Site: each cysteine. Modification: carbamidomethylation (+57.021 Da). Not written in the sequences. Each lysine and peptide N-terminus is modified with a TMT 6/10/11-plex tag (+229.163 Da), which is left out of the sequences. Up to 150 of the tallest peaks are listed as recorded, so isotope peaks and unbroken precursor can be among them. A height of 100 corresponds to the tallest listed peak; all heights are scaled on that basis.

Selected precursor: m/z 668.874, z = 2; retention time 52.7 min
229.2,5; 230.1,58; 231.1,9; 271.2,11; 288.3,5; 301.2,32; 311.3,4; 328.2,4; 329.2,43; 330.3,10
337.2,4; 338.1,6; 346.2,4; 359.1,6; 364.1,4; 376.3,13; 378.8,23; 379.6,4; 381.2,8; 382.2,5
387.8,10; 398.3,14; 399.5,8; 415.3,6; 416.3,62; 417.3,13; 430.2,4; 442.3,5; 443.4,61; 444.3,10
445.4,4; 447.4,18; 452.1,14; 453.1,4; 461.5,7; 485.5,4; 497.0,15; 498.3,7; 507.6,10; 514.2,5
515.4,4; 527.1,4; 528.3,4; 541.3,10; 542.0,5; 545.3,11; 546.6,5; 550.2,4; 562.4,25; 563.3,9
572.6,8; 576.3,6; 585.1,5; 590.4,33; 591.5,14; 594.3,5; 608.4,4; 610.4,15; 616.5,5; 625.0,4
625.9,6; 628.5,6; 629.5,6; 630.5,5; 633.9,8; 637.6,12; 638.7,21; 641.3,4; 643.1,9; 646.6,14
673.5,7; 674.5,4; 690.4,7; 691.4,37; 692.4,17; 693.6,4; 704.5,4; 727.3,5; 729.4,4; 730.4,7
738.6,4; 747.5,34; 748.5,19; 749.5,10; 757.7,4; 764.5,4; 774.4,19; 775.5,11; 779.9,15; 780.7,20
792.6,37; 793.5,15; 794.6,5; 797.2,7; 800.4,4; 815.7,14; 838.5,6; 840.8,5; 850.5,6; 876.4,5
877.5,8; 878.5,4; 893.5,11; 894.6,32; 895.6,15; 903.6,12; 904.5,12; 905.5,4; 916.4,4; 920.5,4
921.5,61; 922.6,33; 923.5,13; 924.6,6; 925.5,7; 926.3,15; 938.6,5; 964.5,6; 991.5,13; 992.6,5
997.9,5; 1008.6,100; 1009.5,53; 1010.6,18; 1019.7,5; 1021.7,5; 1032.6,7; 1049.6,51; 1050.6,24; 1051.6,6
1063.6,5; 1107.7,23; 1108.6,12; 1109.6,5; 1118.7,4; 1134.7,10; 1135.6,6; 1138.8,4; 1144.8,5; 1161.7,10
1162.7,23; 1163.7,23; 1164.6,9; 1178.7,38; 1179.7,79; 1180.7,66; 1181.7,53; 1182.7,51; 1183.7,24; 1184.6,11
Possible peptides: {"VNFTTEQLR": 0.99}
Mods: only the fixed ones | Formula: C56[13C]4H98N15[15N]O18 | Explained intensity: 47% | Backbone bonds with an ion: 8 of 8 | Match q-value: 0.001 | Source protein: Tr-type G domain-containing protein (PECAL_5P09360, A0A8J2X5M9) | Protein positions: 2-10 | Protein's organism: Pelagomonas calceolata | Precursor neutral mass: 1335.733 Da | Residues whose order the peaks leave open: none
Fragment assignments:
- y2, 288.3
- a1, 301.2
- b1, 329.2
- y3-H2O, 398.3
- a2, 415.3
- y3, 416.3
- y3+i, 417.3
- b2, 443.4
- b2+i, 444.3
- y4, 545.3
- a3, 562.4
- b3, 590.4
- b3+i, 591.5
- y5-H2O, 628.5
- b4-H2O, 673.5
- b4, 691.4
- b4+i, 692.4
- y6, 747.5
- y6+i, 748.5
- b5-H2O, 774.4
- b5, 792.6
- b5+i, 793.5
- y7-NH3, 877.5
- y7-NH3+i, 878.5
- a6, 893.5
- y7, 894.6
- y7+i, 895.6
- b6-H2O, 903.6
- b6-NH3, 904.5
- b6-NH3+i, 905.5
- b6, 921.5
- b6+i, 922.6
- y8-NH3, 991.5
- y8-NH3+i, 992.6
- y8, 1008.6
- y8+i, 1009.5
- b7-NH3, 1032.6
- b7, 1049.6
- b7+i, 1050.6
- a8, 1134.7
- b8-H2O, 1144.8
- b8, 1162.7

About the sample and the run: The sample is from Pelagomonas calceolata. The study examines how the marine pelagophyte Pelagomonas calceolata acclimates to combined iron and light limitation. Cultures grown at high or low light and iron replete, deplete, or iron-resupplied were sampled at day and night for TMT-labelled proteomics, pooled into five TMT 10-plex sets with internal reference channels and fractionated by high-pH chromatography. The sample: strain: CCMP1756; material: cells; medium: Aquil synthetic seawater; mixed conditions: iron replete, deplete and resupply at high and low light, day and night, plus pooled reference; fraction: 10. Digested with trypsin. Fragmentation was carried out by CID, with LTQ Orbitrap Velos as the instrument. Fragment m/z values are accurate only to about 0.5.